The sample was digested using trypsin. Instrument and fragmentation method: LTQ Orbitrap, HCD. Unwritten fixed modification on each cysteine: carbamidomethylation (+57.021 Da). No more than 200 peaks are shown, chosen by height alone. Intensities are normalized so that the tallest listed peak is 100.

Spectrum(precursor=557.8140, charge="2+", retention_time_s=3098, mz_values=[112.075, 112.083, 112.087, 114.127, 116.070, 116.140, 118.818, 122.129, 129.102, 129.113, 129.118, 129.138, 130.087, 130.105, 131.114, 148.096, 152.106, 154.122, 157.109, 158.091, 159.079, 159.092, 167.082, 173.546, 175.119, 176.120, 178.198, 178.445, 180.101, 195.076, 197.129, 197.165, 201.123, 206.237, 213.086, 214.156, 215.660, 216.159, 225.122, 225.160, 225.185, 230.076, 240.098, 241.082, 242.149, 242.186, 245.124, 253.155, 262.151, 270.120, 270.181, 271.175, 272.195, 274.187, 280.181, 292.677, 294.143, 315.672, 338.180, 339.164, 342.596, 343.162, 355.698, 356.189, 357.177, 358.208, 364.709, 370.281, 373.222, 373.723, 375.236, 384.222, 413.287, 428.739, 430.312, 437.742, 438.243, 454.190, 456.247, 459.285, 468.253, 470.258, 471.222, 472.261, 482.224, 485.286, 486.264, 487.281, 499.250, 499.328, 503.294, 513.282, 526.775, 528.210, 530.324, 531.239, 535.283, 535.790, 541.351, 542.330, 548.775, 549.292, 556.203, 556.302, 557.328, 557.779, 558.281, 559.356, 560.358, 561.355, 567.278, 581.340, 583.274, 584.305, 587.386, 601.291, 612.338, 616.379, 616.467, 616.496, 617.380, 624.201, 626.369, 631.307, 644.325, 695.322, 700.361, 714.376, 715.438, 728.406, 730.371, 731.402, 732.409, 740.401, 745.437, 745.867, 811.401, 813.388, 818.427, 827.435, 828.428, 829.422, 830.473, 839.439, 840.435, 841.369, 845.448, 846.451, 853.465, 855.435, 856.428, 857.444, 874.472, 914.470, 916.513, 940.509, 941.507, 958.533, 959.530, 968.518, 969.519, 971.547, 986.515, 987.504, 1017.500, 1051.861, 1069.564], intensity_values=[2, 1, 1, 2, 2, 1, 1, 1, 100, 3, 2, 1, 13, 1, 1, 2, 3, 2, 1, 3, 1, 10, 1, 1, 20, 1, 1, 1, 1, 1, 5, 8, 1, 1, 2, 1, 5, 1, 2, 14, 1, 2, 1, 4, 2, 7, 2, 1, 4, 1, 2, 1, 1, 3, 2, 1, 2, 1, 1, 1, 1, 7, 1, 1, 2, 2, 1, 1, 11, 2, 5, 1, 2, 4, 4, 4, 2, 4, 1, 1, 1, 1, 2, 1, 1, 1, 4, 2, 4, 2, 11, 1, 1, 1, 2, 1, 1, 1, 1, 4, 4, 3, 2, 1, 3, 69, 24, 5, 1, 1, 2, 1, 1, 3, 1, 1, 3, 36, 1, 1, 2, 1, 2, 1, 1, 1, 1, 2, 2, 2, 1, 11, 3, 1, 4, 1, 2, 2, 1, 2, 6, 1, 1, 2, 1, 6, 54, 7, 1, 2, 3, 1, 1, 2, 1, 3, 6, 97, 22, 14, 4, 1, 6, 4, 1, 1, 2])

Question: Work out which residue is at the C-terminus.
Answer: Arginine, i.e. R.

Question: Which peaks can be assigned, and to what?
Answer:
  175.119 y1
  262.151 y2
  375.236 y3
  503.294 y4
  616.379 y5
  731.402 y6
  845.448 y7
  958.533 y8
  270.181 b2
  384.222 b3
  499.250 b4
  612.338 b5
  740.401 b6
  940.509 b8
  157.109 y1-H2O
  158.091 y1-NH3
  245.124 y2-NH3
  358.208 y3-NH3
  485.286 y4-H2O
  486.264 y4-NH3
  714.376 y6-NH3
  827.435 y7-H2O
  828.428 y7-NH3
  941.507 y8-NH3
  253.155 b2-NH3
  482.224 b4-NH3
  129.102 a1
  242.186 a2
  201.123 int LS
  214.156 int IQ-CO
  230.076 int ND
  242.149 int IQ
  343.162 int IND
  357.177 int DIQ
  456.247 int INDI
  470.258 int DIQL
  471.222 int NDIQ
  112.087 immonium R-NH3
  129.113 immonium R
  176.120 y1+i
  617.380 y5+i
  732.409 y6+i
  846.451 y7+i
  959.530 y8+i

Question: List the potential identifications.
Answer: [+28.0313]-QINDIQLSR
Chance of being right: 0.90
Could also be: none

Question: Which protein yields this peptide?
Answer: Eukaryotic translation initiation factor 3 subunit I (Eif3i, Q9QZD9), residues 190 to 198.